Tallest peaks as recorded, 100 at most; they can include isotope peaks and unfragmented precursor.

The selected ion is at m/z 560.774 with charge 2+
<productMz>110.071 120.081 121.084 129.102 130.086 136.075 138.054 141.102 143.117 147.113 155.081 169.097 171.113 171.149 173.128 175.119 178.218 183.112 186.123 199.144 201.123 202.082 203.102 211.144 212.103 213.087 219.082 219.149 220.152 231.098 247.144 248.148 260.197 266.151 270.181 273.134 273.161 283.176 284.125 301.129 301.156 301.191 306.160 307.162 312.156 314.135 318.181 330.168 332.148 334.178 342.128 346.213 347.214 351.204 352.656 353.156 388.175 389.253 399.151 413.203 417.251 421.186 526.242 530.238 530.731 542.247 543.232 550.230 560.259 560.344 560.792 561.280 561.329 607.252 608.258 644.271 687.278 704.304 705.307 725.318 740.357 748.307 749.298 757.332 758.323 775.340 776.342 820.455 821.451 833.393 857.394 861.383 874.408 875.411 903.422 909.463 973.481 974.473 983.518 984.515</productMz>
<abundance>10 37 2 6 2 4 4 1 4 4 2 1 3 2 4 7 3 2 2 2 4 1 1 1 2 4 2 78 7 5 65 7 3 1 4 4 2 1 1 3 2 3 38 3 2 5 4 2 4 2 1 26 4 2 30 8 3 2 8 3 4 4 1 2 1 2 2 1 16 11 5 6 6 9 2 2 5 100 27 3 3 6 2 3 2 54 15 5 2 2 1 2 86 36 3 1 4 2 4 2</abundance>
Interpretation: FVVAPGEDMR (secure, 99%)
Modifications: none | Calculated monoisotopic mass: 1119.5383 Da | Matched intensity: 78% | From protein: Thiol S-methyltransferase TMT1B (TMT1B, Q6UX53) | Protein's organism: Homo sapiens | Residues the ladder does not order: none
Annotated peaks:
| m/z | ion |
|---|---|
| 175.119 | y1 |
| 306.160 | y2 |
| 421.186 | y3 |
| 550.230 | y4 |
| 607.252 | y5 |
| 704.304 | y6 |
| 352.656 | y6(2+) |
| 775.340 | y7 |
| 388.175 | y7(2+) |
| 874.408 | y8 |
| 973.481 | y9 |
| 247.144 | b2 |
| 346.213 | b3 |
| 417.251 | b4 |
| 687.278 | y6-17 |
| 757.332 | y7-18 |
| 219.149 | a2 |
| 389.253 | a4 |
| 141.102 | internal AP-28 |
| 143.117 | internal VA-28 |
| 155.081 | internal PG |
| 169.097 | internal AP |
| 171.113 | internal VA |
| 171.149 | internal VV-28 |
| 199.144 | internal VV |
| 270.181 | internal VVA |
| 284.125 | internal PGE |
| 399.151 | internal PGED |
| 120.081 | Imm-F |
| 121.084 | Imm-F 13C |
| 220.152 | a2 13C |
| 248.148 | b2 13C |
| 307.162 | y2 13C |
| 347.214 | b3 13C |
| 353.156 | y6(2+) 13C |
| 608.258 | y5 13C |
| 705.307 | y6 13C |
| 776.342 | y7 13C |
| 875.411 | y8 13C |

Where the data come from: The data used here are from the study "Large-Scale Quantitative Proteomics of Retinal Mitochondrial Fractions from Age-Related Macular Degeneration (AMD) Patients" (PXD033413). The sample comes from Homo sapiens. Conditions of this sample: material: retinal pigment epithelium, organelle-enriched fraction; clinical group: no AMD (Minnesota Grading System stage 1). The peptides result from digestion with trypsin. The spectra were recorded on Orbitrap Fusion Lumos.